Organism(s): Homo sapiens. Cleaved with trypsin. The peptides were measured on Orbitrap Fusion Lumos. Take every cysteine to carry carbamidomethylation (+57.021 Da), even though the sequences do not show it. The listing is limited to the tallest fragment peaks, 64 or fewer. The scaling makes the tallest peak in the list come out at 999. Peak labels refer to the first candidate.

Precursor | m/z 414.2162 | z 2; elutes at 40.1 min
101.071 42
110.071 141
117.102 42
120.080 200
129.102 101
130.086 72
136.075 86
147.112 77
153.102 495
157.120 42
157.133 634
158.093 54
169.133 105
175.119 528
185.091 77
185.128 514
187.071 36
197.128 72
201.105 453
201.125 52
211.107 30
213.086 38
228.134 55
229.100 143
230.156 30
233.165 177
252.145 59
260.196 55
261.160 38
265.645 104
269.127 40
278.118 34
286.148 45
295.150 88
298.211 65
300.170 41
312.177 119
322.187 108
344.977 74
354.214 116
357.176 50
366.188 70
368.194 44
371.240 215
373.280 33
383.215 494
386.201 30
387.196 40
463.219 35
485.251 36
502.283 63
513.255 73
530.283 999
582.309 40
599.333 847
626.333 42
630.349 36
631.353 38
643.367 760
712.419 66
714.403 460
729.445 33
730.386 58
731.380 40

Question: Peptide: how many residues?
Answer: The peptide has 7 residues.

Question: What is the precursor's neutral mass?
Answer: With 1.00728 as the proton mass, (m/z − 1.00728) × 2 = 826.418 Da.

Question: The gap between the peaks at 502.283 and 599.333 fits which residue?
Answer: With a residue mass of 97.053, proline (P) matches the gap of 97.050.

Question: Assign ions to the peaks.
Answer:
* 175.119 = y1 +R
* 371.240 = y3 +PV
* 502.283 = y4 +M
* 599.333 = y5 +P
* 300.170 = y5++
* 229.100 = b2 +PM
* 158.093 = y1-NH3
* 354.214 = y3-NH3
* 485.251 = y4-NH3
* 582.309 = y5-NH3
* 357.176 = y6-NH3++
* 201.105 = a2

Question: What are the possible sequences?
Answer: PMPMPVR
Match probability: 0.98